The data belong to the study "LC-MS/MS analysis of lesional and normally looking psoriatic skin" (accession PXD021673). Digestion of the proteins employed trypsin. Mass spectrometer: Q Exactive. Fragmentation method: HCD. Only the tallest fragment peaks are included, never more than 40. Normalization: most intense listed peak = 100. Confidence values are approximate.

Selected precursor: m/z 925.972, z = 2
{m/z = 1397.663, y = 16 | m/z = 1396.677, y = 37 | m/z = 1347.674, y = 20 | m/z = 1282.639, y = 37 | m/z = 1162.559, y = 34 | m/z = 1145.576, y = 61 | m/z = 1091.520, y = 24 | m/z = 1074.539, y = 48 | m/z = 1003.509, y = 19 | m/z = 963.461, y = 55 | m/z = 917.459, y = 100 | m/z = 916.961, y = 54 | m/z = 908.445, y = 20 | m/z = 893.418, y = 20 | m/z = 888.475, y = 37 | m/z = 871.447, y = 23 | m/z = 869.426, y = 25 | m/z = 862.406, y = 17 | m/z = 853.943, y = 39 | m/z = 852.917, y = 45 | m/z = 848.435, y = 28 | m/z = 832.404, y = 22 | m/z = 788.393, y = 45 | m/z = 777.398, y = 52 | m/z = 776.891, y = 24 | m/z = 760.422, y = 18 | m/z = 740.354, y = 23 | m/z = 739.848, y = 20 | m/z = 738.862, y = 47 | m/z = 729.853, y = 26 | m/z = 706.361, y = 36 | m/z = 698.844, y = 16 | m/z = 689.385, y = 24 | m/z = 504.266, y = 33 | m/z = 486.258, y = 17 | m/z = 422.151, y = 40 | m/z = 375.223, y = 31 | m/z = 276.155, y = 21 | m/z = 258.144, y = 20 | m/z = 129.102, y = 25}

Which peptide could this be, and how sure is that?
* LGQGVNHAADQAGKEVEK, 99%

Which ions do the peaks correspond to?
276.155 is y2+, 375.223 is y3+, 504.266 is y4+, 689.385 is y6+, 760.422 is y7+, 888.475 is y8+, 1003.509 is y9+, 1074.539 is y10+, 1145.576 is y11+, 1282.639 is y12+, 1396.677 is y13+, 698.844 is y13++, 776.891 is y15++, 869.426 is y17++, 706.361 is b7+, 777.398 is b8+, 848.435 is b9+, 963.461 is b10+, 1091.520 is b11+, 1162.559 is b12+, 1347.674 is b14+, 738.862 is b15++, 788.393 is b16++, 852.917 is b17++, 129.102 is y1-H2O+, 258.144 is y2-H2O+, 486.258 is y4-H2O+, 871.447 is y8-NH3+, 832.404 is y16-NH3++, 729.853 is b15-H2O++, 916.961 is precursor-H2O++, 917.459 is precursor-NH3++

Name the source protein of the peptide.
Suprabasin (SBSN, Q6UWP8), residues 494 to 511.